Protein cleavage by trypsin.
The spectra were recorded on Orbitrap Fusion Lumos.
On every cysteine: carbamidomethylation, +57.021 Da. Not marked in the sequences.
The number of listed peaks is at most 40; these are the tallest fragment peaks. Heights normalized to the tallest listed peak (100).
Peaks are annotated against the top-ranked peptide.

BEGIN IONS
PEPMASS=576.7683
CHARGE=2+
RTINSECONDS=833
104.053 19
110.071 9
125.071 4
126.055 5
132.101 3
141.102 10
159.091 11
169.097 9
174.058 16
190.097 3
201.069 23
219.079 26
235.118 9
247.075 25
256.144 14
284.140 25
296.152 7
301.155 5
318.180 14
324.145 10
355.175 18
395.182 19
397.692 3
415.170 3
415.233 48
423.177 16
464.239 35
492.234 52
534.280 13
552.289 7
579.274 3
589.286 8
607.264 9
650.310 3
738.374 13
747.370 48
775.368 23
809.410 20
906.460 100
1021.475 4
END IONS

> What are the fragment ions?
y1 +L: 132.101
y2 +W: 318.180
y3 +P: 415.233
y4 +H: 552.289
y5 +W: 738.374
y6 +A: 809.410
y7 +P: 906.460
y8 +D: 1021.475
b2 +MD: 247.075
b4 +PA: 415.170
y4-H2O: 534.280
a2: 219.079
int(PA-CO): 141.102
int(PA): 169.097
int(HP): 235.118
int(PW-CO): 256.144
int(PW): 284.140
int(WH-CO): 296.152
int(WH): 324.145
int(PAW): 355.175
int(AWH): 395.182
int(PAWH): 492.234
int(PAWHP): 589.286
int(PAWHPW): 775.368
immonium M: 104.053
immonium H: 110.071
immonium W: 159.091

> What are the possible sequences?
MDPAWHPWL
P(correct): 0.99

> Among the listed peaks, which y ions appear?
y1, y2, y3, y4, y5, y6, y7 and y8.